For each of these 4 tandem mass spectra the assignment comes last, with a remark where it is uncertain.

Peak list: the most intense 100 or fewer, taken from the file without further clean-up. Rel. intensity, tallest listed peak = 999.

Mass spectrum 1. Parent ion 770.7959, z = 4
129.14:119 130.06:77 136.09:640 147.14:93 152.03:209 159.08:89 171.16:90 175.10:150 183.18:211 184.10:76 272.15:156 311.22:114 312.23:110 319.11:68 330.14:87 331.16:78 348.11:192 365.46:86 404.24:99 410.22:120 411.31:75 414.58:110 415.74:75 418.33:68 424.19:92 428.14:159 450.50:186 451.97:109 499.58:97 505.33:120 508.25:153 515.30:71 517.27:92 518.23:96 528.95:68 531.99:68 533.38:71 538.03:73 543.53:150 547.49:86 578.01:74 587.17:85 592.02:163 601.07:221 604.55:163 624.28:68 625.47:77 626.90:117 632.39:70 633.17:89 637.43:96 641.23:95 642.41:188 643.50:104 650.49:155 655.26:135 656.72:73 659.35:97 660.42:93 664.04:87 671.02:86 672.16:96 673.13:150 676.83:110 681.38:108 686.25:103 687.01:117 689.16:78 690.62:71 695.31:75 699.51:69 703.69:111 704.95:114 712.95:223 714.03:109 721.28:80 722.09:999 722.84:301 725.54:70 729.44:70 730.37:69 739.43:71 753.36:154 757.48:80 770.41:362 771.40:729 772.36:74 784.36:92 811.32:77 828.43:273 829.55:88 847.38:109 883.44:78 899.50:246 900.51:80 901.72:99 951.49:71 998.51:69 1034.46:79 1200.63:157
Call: TS[Phospho]PADHGGS[Phospho]VGS[Phospho]ESGGSAVDSVAGEHSVSGR 30%; TS[Phospho]PADHGGS[Phospho]VGSES[Phospho]GGSAVDSVAGEHSVSGR 20%; TS[Phospho]PADHGGSVGS[Phospho]ES[Phospho]GGSAVDSVAGEHSVSGR 15%; TS[Phospho]PADHGGSVGSES[Phospho]GGS[Phospho]AVDSVAGEHSVSGR 5%
Marked peaks for the leading candidate: b2-H3PO4 = 171.16, y1 = 175.10, y3 = 319.11, b3-H2O = 348.11, y4 = 418.33, y9++ = 450.50, y5 = 505.33, y11++ = 543.53, y12++ = 601.07, y6-H2O = 624.28, y6 = 642.41, y6 13C = 643.50, y13++ = 650.49, b6 = 689.16, y15++ = 729.44, y7-H2O = 753.36, y8 = 828.43, y8 13C = 829.55, y9 = 899.50, y9 13C = 900.51, y12 = 1200.63

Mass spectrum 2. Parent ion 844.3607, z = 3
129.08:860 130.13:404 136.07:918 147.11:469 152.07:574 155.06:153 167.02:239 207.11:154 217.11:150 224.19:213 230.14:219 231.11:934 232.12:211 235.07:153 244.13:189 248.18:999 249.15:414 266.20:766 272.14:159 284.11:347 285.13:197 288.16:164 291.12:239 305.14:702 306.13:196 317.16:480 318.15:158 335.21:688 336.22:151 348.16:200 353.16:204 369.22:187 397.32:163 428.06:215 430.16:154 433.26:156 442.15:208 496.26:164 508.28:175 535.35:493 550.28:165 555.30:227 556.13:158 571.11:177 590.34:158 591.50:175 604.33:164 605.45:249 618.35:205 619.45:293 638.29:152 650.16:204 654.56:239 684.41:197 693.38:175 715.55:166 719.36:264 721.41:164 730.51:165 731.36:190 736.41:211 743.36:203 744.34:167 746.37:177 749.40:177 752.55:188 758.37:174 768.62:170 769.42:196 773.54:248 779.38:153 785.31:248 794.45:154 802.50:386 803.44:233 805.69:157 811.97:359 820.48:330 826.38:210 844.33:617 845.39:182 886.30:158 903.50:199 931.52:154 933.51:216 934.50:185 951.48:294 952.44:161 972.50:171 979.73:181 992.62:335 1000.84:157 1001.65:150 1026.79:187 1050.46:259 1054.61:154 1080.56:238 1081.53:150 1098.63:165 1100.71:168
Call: KHS[Phospho]PGEITGPGGHFMTS[Phospho]DSSLTK 45%; KHS[Phospho]PGEITGPGGHFMT[Phospho]SDSSLTK 25%; KHSPGEIT[Phospho]GPGGHFMTS[Phospho]DSSLTK 20%; KHSPGEIT[Phospho]GPGGHFMT[Phospho]SDSSLTK 10%
Marked peaks for the leading candidate: y1-H2O = 129.08, y1 = 147.11, b3++ or b4-H3PO4++ = 217.11, y2 = 248.18, b2 = 266.20, b3-H3PO4 = 335.21, b3 = 433.26, y5 = 535.35, b6-H3PO4 or y11-H3PO4++ = 618.35, b13-H3PO4++ = 619.45, y6 = 650.16, y7-H3PO4 = 719.36, b7-H3PO4 = 731.36, b15-H3PO4++ = 758.37, prec-H3PO4+++ = 811.97, y8-H3PO4 = 820.48, y9-H3PO4 = 951.48, y9-H3PO4 13C = 952.44, y10-H3PO4 = 1098.63

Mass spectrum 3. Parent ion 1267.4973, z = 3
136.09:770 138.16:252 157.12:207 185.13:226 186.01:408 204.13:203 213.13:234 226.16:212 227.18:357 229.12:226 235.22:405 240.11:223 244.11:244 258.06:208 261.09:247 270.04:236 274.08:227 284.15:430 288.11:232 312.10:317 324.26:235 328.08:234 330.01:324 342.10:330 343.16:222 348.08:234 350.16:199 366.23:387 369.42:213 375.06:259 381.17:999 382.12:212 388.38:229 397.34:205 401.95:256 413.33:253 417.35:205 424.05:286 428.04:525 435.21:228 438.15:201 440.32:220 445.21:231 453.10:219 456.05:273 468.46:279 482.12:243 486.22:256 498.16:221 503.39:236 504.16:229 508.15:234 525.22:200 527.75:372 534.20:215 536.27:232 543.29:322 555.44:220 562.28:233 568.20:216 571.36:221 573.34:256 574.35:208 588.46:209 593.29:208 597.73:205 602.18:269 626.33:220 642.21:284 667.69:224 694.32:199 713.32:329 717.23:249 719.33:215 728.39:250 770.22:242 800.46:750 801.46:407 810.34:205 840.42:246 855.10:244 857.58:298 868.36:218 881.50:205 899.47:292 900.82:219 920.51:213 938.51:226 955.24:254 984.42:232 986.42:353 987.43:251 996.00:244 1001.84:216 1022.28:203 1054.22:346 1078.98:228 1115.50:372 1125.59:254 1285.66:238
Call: unknown

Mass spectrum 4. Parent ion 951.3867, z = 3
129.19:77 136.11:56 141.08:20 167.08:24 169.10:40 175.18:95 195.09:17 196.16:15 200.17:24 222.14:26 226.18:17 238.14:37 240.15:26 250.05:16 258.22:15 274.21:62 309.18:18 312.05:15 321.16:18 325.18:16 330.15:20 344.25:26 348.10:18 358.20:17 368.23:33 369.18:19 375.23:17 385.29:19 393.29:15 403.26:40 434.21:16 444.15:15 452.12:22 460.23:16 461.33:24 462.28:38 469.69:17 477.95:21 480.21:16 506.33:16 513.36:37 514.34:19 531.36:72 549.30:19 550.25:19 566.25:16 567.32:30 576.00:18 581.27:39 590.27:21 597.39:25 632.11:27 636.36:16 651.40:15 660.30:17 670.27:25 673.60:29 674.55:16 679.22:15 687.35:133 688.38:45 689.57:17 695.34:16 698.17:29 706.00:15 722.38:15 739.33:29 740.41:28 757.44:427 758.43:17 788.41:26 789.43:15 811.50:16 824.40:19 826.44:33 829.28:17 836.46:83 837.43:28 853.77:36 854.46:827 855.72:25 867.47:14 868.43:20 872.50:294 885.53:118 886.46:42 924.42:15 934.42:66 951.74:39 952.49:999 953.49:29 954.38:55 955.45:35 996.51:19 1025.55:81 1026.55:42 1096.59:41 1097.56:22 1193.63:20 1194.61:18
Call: AKPAAQS[Phospho]EEETATS[Phospho]PAAS[Phospho]PTPQSAER 35%; AKPAAQS[Phospho]EEET[Phospho]ATSPAAS[Phospho]PTPQSAER 20%; AKPAAQSEEETAT[Phospho]S[Phospho]PAAS[Phospho]PTPQSAER 15%; AKPAAQS[Phospho]EEETAT[Phospho]SPAAS[Phospho]PTPQSAER 15%
Marked peaks for the leading candidate: y1 = 175.18, b2 = 200.17, b4 = 368.23, y3 = 375.23, y4 = 462.28, b6 = 567.32, y5 = 590.27, y6 = 687.35, y6 13C = 688.38, y7 = 788.41, y7 13C = 789.43, y8 = 885.53, y8 13C = 886.46, y9-H3PO4 = 954.38, y9-H3PO4 13C = 955.45, y10-H3PO4 = 1025.55, y10-H3PO4 13C = 1026.55, y11-H3PO4 = 1096.59, y11-H3PO4 13C = 1097.56, y12-H3PO4 = 1193.63

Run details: Taxonomy: Mus musculus. Mass spectrometer: Orbitrap Fusion Lumos. The fragment scans are low resolution (about ±0.5 m/z).